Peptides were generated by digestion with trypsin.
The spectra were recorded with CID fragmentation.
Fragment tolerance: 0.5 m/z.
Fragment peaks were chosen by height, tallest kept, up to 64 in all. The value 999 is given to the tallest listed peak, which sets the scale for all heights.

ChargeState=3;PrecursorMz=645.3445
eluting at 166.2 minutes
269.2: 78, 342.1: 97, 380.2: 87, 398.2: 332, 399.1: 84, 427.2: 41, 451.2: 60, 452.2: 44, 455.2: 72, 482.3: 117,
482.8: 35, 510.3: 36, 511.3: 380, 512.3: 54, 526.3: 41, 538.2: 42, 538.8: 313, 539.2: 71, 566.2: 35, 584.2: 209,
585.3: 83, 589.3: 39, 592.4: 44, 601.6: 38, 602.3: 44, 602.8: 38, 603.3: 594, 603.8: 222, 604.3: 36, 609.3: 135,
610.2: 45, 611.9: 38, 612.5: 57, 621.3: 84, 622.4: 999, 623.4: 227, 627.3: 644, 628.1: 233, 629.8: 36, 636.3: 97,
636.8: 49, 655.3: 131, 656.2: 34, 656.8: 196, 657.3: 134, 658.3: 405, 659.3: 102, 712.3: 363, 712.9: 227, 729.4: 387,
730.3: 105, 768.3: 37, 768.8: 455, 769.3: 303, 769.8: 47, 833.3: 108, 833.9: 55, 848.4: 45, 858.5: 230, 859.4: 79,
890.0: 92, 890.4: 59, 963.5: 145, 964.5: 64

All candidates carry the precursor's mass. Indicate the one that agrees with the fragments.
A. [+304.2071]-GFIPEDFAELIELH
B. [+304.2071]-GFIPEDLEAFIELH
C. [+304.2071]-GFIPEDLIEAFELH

[+304.2071]-GFIPEDLEAFIELH, choice B. Match counts for b and y ions: 7 for A, 10 for B and 7 for C.

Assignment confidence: high
What each peak is: 269.2 = y(2), 398.2 = y(3), 511.3 = y(4), 658.3 = y(5), 729.4 = y(6), 858.5 = y(7), 656.8 = y(11)²⁺, 622.4 = b(3), 848.4 = b(5), 963.5 = b(6), 482.3 = b(6)²⁺, 538.8 = b(7)²⁺, 603.3 = b(8)²⁺, 712.3 = b(10)²⁺, 768.8 = b(11)²⁺, 833.3 = b(12)²⁺, 890.0 = b(13)²⁺, 380.2 = y(3)-H2O, 399.1 = y(3) iso1, 512.3 = y(4) iso1, 623.4 = b(3) iso1, 659.3 = y(5) iso1, 730.3 = y(6) iso1, 859.4 = y(7) iso1, 964.5 = b(6) iso1